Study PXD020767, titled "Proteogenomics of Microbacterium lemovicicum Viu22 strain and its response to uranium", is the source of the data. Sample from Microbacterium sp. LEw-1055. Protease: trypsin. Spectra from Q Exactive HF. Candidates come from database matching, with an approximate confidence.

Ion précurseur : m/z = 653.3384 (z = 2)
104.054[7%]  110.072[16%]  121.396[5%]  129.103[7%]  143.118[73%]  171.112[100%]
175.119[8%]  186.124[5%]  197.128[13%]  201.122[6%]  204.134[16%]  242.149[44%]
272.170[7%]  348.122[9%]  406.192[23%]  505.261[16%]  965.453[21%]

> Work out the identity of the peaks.
y2 +GK 204.134; y4 +SD 406.192; y5 +V 505.261; y9 965.453; b2 +VA 171.112; b3 +A 242.149; y1-H2O 129.103; y2-H2O 186.124; a2 143.118; int VT 201.122; int TDM 348.122; immonium M 104.054

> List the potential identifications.
VAAVTDMLVSDGK [0.99]

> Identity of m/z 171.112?
m/z 171.112 is b2: the first 2 residues (VA), charge 1+.

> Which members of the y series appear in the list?
y2, y4, y5 and y9.

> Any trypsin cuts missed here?
No missed cleavages.

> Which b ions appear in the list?
b2 and b3.